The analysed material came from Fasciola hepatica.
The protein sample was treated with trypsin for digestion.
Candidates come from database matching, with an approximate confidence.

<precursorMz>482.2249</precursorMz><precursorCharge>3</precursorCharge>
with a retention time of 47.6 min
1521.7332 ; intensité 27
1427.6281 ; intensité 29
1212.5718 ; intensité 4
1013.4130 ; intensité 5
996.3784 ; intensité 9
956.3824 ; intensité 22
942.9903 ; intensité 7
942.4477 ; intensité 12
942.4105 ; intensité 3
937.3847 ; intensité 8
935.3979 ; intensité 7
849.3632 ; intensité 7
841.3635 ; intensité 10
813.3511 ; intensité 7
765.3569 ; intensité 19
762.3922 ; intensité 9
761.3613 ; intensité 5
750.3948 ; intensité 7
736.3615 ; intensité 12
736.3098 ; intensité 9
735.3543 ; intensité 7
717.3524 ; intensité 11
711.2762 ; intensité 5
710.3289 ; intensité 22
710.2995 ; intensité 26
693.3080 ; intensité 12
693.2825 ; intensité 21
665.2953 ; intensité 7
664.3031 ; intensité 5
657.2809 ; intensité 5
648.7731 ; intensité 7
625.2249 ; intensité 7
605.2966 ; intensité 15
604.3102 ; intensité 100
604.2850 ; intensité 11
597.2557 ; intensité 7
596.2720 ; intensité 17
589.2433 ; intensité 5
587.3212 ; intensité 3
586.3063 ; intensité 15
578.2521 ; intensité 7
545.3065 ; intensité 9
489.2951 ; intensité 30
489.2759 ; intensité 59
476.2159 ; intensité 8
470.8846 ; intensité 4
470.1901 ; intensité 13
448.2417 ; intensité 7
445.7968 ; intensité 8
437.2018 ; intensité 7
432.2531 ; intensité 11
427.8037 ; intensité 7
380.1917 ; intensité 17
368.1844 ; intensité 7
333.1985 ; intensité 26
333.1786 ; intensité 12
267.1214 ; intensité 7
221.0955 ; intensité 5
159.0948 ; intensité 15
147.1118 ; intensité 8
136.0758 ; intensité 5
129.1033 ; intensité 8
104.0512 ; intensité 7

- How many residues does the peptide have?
  12 residues in total.

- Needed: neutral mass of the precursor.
  The expression (m/z − 1.00728) × 3 evaluates to 1443.653 Da.

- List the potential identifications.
  1. LEHSENMDGVWK	confident

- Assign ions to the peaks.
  {"y5": 604.3102, "y4": 489.2759, "y2": 333.1985, "b6": 710.2995, "b8": 956.3824, "b6-NH3": 693.2825, "b3": 380.1917, "b5": 596.2720, "y5-H2O": 586.3063, "y3": 432.2531, "y6-H2O": 717.3524, "b7": 841.3635, "b9-NH3": 996.3784, "y1": 147.1118, "precursor-H2O(3+)": 476.2159, "y1-H2O": 129.1033, "b5-H2O": 578.2521, "y6": 735.3543, "immonium M": 104.0512, "y6(2+)": 368.1844, "y11-H2O(2+)": 657.2809, "b9": 1013.4130}

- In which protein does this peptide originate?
  Fatty acid-binding protein type 2 (Q7M4G1), residues 10 to 21.

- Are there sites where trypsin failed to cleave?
  None were missed.

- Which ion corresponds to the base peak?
  The ion y5 gives the peak at m/z 604.3102; it corresponds to the last 5 residues (DGVWK), charge 1+.

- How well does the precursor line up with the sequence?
  The calculated m/z is 482.2224, so the error is +5.3 ppm.